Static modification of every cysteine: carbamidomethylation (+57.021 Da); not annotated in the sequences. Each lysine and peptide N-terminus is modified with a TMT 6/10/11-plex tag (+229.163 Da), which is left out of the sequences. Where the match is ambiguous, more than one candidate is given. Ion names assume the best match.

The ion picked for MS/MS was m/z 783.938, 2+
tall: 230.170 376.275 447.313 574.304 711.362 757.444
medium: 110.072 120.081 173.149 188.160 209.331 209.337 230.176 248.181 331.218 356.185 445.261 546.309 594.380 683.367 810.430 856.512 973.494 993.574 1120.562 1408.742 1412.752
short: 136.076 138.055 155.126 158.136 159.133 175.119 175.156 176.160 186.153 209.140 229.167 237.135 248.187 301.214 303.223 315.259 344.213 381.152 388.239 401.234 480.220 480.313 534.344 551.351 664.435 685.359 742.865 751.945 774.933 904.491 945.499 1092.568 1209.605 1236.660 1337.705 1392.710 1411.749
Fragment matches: 376.275 y1 +K; 447.313 y2 +A; 594.380 y3 +F; 757.444 y4 +Y; 856.512 y5 +V; 993.574 y6 +H; 1236.660 y9 +GGE; 331.218 b1 +T; 388.239 b2 +G; 445.261 b3 +G; 574.304 b4 +E; 711.362 b5 +H; 356.185 b5++; 810.430 b6 +V; 973.494 b7 +Y; 1120.562 b8 +F; 303.223 a1; 546.309 a4; 683.367 a5; 945.499 a7; 1092.568 a8; 774.933 precursor-H2O++; 209.140 internal HV-CO; 237.135 internal HV; 381.152 internal GGEH; 110.072 imm(H); 120.081 imm(F); 136.076 imm(Y); 230.170 cleaved tag
Suggested sequence: TGGEHVYFAK, 0.99
Modified residues: only the fixed ones; Formula: C67[13C]8H113N15[15N]2O19; Calculated monoisotopic mass: 1565.8608 Da; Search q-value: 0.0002; From protein: THO complex subunit 1 (THOC1, Q96FV9); Residues: 291-300; Protein's organism: Homo sapiens; Residues whose order the peaks leave open: none
Further peaks fit a co-eluting peptide: IHALPTGDASK/2 at m/z 784.47, with 480.313 b2; 534.344 y3; 551.351 b3; 664.435 b4; 904.491 y7

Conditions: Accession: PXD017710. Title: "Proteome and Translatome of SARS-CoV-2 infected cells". Sample organism: Homo sapiens. Sample details: run type: fraction series; material: cells; fraction: 5. The protease here was trypsin. Fragment spectra were generated by HCD and measured on Q Exactive HF.